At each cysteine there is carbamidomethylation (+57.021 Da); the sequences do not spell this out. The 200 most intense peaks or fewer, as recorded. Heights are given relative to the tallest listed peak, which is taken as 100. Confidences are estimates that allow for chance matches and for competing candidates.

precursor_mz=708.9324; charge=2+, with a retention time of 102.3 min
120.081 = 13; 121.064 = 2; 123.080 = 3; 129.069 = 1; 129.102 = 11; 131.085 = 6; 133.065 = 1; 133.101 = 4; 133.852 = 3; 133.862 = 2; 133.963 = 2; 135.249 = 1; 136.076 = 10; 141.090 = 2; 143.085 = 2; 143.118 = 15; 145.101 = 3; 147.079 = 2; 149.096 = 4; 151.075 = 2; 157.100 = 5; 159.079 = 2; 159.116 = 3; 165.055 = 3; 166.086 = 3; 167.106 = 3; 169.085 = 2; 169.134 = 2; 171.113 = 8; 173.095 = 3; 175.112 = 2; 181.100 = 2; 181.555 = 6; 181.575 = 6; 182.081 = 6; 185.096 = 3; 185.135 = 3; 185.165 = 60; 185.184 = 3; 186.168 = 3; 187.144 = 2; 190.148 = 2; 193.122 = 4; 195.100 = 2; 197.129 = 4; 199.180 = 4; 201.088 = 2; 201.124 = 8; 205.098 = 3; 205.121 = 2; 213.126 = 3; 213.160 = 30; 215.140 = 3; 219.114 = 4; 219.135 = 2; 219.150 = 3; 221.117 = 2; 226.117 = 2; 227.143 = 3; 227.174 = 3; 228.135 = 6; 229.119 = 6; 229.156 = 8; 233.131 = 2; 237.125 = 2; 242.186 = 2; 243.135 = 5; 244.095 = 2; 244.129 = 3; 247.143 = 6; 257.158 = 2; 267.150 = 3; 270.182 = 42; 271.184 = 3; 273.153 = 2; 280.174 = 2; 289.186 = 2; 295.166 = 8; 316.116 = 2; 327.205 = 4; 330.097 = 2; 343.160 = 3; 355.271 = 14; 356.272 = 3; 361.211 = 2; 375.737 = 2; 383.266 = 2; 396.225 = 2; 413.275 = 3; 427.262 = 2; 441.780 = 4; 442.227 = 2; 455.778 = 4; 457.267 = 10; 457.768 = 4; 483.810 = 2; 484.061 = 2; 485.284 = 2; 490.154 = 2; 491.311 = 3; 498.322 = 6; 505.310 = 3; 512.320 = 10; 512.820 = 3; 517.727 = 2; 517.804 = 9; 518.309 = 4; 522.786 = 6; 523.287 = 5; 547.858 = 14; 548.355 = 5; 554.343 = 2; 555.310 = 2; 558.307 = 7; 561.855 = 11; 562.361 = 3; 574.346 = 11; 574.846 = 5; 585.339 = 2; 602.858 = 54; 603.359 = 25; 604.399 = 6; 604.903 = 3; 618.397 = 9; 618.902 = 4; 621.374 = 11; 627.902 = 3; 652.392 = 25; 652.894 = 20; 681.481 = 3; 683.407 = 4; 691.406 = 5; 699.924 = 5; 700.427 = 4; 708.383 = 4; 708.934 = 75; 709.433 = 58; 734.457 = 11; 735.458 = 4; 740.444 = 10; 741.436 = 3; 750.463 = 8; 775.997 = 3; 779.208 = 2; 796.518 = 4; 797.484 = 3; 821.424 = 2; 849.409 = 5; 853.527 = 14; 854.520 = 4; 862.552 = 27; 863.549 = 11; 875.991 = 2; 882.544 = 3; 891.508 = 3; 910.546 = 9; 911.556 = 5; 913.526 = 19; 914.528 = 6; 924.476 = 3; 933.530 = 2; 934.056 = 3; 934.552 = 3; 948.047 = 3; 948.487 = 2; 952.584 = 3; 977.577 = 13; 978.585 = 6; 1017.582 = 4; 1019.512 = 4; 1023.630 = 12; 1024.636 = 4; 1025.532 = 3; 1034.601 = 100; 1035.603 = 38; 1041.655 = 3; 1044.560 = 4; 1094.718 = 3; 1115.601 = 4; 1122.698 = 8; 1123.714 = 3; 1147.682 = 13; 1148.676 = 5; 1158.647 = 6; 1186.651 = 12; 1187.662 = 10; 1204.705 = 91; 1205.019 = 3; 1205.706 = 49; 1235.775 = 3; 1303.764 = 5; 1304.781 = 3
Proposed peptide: LVGIGDKIRGILY (confidence 0.99)
Elemental formula: C66H113N17O17
Calculated monoisotopic mass: 1415.8500 Da
Intensity explained: 64%
Bond coverage: 12 of 12
Taxon: Homo sapiens
Observed mass: 1415.850 Da
Order not shown by the fragments: none
Marked peaks: immonium Y = 136.076, internal-GI-CO = 143.118, internal-GI = 171.113, y1 = 182.081, a2 = 185.165, a2 M+1 = 186.168, internal-IL-CO = 199.180, b2 = 213.160, internal-IL = 227.174, internal-GIG = 228.135, a3 = 242.186, internal-DK = 244.129, b3 = 270.182, b3 M+1 = 271.184, y2 = 295.166, internal-VGIG = 327.205, internal-GIGD = 343.160, a4 = 355.271, a4 M+1 = 356.272, b4 = 383.266, b10 2+ = 505.310, y9 2+ = 517.804, y9 2+ M+1 = 518.309, b6 = 555.310, b11 2+ = 561.855, b11 2+ M+1 = 562.361, y10 2+ = 574.346, y10 2+ M+1 = 574.846, y11 2+ = 602.858, y11 2+ M+1 = 603.359, b12 2+ = 618.397, b12 2+ M+1 = 618.902, y5 = 621.374, y12 2+ = 652.392, y12 2+ M+1 = 652.894, b7 = 683.407, parent-H2O 2+ = 699.924, parent-H2O 2+ M+1 = 700.427, parent 2+ = 708.934, parent 2+ M+1 = 709.433, y6 = 734.457, y6 M+1 = 735.458, y7 = 862.552, y7 M+1 = 863.549, b9 = 952.584, y8 = 977.577, y8 M+1 = 978.585, y9-NH3 = 1017.582, y9 = 1034.601, y9 M+1 = 1035.603, b11 = 1122.698, y10 = 1147.682, y10 M+1 = 1148.676, y11 = 1204.705, y11 M+1 = 1205.706, b12 = 1235.775, y12 = 1303.764

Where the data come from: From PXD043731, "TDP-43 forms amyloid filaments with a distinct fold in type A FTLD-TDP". Sample: Homo sapiens. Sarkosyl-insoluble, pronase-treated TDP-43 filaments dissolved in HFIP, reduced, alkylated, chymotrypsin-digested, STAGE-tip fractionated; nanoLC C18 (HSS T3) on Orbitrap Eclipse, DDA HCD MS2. The protein sample was treated with chymotrypsin for digestion. Mass spectrometer: Orbitrap Eclipse. Fragmentation method: HCD.